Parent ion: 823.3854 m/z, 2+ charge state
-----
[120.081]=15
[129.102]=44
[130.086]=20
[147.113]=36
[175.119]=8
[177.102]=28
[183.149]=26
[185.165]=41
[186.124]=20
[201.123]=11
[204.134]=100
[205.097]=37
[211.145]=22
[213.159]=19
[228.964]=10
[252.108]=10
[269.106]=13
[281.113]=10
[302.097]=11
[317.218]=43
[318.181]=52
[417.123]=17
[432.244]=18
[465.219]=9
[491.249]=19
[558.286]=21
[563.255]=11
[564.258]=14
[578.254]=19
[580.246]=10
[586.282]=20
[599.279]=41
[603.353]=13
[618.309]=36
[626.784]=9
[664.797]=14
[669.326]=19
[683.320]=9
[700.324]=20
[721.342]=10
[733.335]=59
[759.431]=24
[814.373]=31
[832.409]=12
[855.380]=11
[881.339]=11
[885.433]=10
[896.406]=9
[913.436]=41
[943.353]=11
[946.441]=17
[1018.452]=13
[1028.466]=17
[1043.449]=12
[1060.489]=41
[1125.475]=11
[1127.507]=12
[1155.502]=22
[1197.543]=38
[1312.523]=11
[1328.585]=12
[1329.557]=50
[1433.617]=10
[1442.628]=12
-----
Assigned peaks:
204.134,y2
733.335,y7
318.181,b3
1329.557,b12
129.102,y1-H2O
317.218,y3
1060.489,y10
913.436,b8
599.279,y11²⁺
1197.543,y11
205.097,b2
618.309,y6
147.113,y1
814.373,b7
177.102,a2
558.286,a5
186.124,y2-H2O
586.282,b5
700.324,b6
130.086,y1-NH3
432.244,y4
417.123,DGED internal
1028.466,b9
946.441,y9
120.081,immonium F
664.797,y12²⁺
269.106,MH internal
832.409,y8
1442.628,b13
1328.585,y12
302.097,DGE internal
1312.523,b12-NH3
721.342,y13²⁺
252.108,HN internal
465.219,y9-NH3²⁺
896.406,b8-NH3
Assignment: GFLMHNNVDGEDIGK
Est. probability: 99%
Not ruled out: none
Error: -0.2 ppm
Bonds covered: 12 of 14
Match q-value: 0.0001
Observed mass: 1644.756 Da
Stretches of unproven order: G1-F2, G10-E11

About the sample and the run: The proteins were cleaved with trypsin. Peptides were fragmented with HCD and the spectra were recorded on Orbitrap Exploris 480.